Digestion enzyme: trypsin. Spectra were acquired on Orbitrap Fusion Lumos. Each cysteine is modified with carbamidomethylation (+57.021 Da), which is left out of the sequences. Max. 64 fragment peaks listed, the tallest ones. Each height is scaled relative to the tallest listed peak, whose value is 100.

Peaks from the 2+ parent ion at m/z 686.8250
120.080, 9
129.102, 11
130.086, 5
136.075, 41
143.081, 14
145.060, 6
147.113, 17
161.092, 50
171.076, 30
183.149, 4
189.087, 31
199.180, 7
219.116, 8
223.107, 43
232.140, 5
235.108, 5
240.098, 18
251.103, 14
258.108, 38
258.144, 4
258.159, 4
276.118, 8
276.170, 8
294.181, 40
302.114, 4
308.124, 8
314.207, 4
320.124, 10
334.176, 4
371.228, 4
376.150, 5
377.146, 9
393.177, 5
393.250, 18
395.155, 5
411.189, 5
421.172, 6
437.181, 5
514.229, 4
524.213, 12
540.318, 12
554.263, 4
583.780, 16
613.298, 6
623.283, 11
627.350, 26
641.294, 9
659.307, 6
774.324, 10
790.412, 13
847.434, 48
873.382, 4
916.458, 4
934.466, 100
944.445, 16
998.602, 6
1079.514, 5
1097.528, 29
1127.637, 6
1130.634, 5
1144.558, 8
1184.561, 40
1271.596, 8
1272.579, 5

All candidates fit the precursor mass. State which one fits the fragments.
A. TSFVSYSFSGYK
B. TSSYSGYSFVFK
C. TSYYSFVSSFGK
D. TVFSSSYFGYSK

Answer B: TSSYSGYSFVFK.

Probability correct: 99%
Matched peaks: 120.080 -> imm. F; 129.102 -> y1-H2O; 130.086 -> y1-NH3; 136.075 -> imm. Y; 145.060 -> internal-SG; 147.113 -> y1; 161.092 -> a2; 171.076 -> b2-H2O; 189.087 -> b2; 223.107 -> internal-SY-CO; 235.108 -> internal-SF; 251.103 -> internal-SY; 258.108 -> b3-H2O; 276.118 -> b3; 276.170 -> y2-H2O; 294.181 -> y2; 308.124 -> internal-YSG; 334.176 -> internal-SFV; 393.250 -> y3; 395.155 -> internal-SYSG; 421.172 -> b4-H2O; 540.318 -> y4; 583.780 -> y10-H2O²⁺; 627.350 -> y5; 790.412 -> y6; 847.434 -> y7; 916.458 -> y8-H2O; 934.466 -> y8; 1079.514 -> y9-H2O; 1097.528 -> y9; 1184.561 -> y10; 1271.596 -> y11
Likely interfering peptide: LISLGIDSGAPDGR (2+, m/z 685.87): 232.140 -> y2; 314.207 -> b3; 659.307 -> y7; 944.445 -> y10; 1144.558 -> y12